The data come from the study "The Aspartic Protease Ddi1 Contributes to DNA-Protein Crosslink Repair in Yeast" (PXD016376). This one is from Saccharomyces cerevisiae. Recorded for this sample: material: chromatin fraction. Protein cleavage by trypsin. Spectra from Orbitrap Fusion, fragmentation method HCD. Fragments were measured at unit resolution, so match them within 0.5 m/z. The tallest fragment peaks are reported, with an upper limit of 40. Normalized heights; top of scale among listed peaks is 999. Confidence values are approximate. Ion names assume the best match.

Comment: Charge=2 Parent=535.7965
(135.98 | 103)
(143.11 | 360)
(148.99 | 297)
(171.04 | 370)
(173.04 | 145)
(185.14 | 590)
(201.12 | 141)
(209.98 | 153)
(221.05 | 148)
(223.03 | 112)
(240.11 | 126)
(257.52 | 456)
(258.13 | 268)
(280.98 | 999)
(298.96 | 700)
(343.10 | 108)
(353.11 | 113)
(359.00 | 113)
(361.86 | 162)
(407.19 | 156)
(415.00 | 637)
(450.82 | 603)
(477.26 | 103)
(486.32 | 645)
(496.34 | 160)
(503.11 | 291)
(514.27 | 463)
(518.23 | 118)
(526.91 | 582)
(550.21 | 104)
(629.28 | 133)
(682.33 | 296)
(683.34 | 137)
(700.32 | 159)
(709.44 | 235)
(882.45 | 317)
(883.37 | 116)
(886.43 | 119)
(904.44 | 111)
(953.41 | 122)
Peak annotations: 185.14 -> y1; 514.27 -> y3; 629.28 -> y4; 700.32 -> y5; 407.19 -> y6²⁺; 450.82 -> y7²⁺; 486.32 -> y8²⁺; 171.04 -> b2; 258.13 -> b3; 886.43 -> b8; 496.34 -> y3-H2O; 682.33 -> y5-H2O; 477.26 -> y8-H2O²⁺; 240.11 -> b3-H2O; 353.11 -> b4-H2O; 143.11 -> a2; 526.91 -> precursor-H2O²⁺; 135.98 -> Y immonium
Leading candidate: VASLADYR[Label:13C(6)15N(4)]R[Label:13C(6)15N(4)], 0.99
PTMs: a heavy SILAC label on R8 and a heavy SILAC label on R9 | Chemical formula: C33[13C]12H75N7[15N]8O14 | Precursor mass error: +0.1 ppm | Bond coverage: 7 of 8 | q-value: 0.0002 | Source protein: Nucleolar protein 56 (NOP56, Q12460) | Protein positions: 278-286 | Protein's organism: Saccharomyces cerevisiae